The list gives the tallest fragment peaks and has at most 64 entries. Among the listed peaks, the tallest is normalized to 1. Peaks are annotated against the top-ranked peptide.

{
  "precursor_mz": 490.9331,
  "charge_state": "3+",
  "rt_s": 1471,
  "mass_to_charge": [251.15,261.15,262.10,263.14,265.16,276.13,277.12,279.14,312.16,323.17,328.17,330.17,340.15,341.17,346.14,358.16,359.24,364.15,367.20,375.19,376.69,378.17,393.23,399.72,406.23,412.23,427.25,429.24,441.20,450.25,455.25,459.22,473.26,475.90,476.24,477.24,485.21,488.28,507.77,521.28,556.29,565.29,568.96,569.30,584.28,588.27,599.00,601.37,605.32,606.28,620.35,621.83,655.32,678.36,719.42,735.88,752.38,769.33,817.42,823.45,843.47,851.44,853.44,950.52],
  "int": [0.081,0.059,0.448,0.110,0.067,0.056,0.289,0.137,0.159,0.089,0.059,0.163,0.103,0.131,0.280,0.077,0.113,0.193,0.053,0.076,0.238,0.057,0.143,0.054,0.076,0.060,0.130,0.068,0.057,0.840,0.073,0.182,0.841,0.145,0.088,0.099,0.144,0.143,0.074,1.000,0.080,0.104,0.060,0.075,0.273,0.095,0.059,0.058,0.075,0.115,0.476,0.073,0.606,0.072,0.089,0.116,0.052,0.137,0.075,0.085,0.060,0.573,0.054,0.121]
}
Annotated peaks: 276.13: internal-AGF; 277.12: internal-FE; 328.17: b(6)++; 376.69: b(7)++; 393.23: y(3); 450.25: y(4); 485.21: b(4); 521.28: y(5); 556.29: a(5); 584.28: b(5); 620.35: y(6); 655.32: b(6); 719.42: y(7); 752.38: b(7); 823.45: a(8); 851.44: b(8); 950.52: b(9)
Interpretation: AFEHVAPVVAGFAR, probability 99%
PTMs: none
Monoisotopic mass: 1469.7779 Da
Share of listed intensity explained: 47%
Bond coverage: 8 of 13
Protein match: 3'(2'),5-bisphosphonucleoside 3'(2')-phosphohydrolase (MXAN_2369, Q1D9T4)
Protein positions: 258-271
Species: Myxococcus xanthus
Observed mass: 1469.777 Da
Cleavage: one end was not made by the enzyme

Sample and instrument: The sample analysed here came from Myxococcus xanthus DK 1622. Sample conditions: strain: DK1622 background; material: cells. Protein cleavage by trypsin. Peptides were fragmented with HCD and the spectra were recorded on Orbitrap Exploris 480.